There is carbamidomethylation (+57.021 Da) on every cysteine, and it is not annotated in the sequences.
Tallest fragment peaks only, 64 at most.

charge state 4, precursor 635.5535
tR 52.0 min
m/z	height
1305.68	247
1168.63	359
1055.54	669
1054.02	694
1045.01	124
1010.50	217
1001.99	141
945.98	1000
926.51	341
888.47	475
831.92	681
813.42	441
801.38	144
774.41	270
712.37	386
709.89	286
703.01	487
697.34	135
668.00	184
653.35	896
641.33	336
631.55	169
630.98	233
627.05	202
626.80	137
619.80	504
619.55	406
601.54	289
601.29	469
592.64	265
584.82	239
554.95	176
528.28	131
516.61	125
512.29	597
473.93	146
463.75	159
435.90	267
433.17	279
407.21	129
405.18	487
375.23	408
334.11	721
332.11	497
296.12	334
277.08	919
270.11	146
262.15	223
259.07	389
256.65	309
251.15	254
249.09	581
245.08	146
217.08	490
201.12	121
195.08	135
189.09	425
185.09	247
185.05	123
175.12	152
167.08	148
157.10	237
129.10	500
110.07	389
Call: M[Oxidation]EGVSEDLDEIHLELTAEHLSR - 0.99
Chemical formula: C106H171N29O41S
Calculated mass: 2538.1908 Da
Precursor error: -2.3 ppm
Explained intensity: 87%
Bonds covered: 20 of 21
From protein: Checkpoint protein HUS1B (HUS1B, Q8NHY5)
Order not fixed by the main ion series: M1-E2
Identified fragments:
110.07: H immonium
129.10: internal GV-CO
157.10: internal GV
175.12: y1
189.09: internal SE-CO
201.12: internal LS
217.08: internal SE
245.08: internal ED
249.09: a2
251.15: internal IH
256.65: y4 2+
259.07: b2-H2O
262.15: y2
270.11: b3-CH4SO
277.08: b2
332.11: internal SED
334.11: b3
375.23: y3
405.18: a4
407.21: y7 2+
433.17: b4
435.90: y11 3+
463.75: y8 2+
512.29: y4
516.61: y13 3+
528.28: y9 2+
554.95: y14 3+
584.82: y10 2+
592.64: y15 3+
619.55: parent-CH4SO 4+
619.80: parent-CH4SO 4+ iso1
630.98: y16 3+
641.33: y5
653.35: y11 2+
703.01: y18 3+
709.89: y12 2+
712.37: y6
774.41: y13 2+
813.42: y7
831.92: y14 2+
888.47: y15 2+
926.51: y8
945.98: y16 2+
1001.99: y17-NH3 2+
1010.50: y17 2+
1045.01: y18-H2O 2+
1054.02: y18 2+
1055.54: y9
1168.63: y10
1305.68: y11

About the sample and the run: Sample species: Homo sapiens. The peptides result from digestion with trypsin. Acquired with HCD fragmentation.